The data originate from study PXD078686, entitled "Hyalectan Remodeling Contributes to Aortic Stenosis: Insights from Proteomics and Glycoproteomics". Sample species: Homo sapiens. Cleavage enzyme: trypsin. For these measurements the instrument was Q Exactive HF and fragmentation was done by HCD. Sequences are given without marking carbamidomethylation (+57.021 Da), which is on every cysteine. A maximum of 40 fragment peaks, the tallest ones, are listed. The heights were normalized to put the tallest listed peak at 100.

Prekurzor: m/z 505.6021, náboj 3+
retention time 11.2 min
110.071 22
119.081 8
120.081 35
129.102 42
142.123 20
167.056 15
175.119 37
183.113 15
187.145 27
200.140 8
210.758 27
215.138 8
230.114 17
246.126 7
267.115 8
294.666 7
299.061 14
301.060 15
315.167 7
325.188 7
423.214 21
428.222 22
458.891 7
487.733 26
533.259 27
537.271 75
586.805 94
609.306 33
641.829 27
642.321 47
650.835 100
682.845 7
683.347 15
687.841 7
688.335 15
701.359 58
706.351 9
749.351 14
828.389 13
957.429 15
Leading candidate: LTQVVEQERQER
ID confidence: almost certain
Modified residues: none
Chemical formula: C62H107N21O23
Bond coverage: 8 of 11
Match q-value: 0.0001
Protein: Soluble scavenger receptor cysteine-rich domain-containing protein SSC5D (SSC5D, A1L4H1)
Residues: 1507-1518
Order not shown by the fragments: Q7-E8, R9-E11
Labelled peaks:
110.071 22 = none
119.081 8 = none
120.081 35 = none
129.102 42 = none
142.123 20 = none
167.056 15 = none
175.119 37 = y1
183.113 15 = none
187.145 27 = a2
200.140 8 = none
210.758 27 = none
215.138 8 = b2
230.114 17 = TQ internal
246.126 7 = none
267.115 8 = none
294.666 7 = y4^2+
299.061 14 = none
301.060 15 = none
315.167 7 = none
325.188 7 = b3-H2O
423.214 21 = y6^2+
428.222 22 = none
458.891 7 = none
487.733 26 = y7^2+
533.259 27 = none
537.271 75 = y8^2+
586.805 94 = y9^2+
609.306 33 = none
641.829 27 = y10-H2O^2+
642.321 47 = y10-NH3^2+
650.835 100 = y10^2+
682.845 7 = none
683.347 15 = none
687.841 7 = none
688.335 15 = none
701.359 58 = y11^2+
706.351 9 = none
749.351 14 = none
828.389 13 = y6-NH3
957.429 15 = none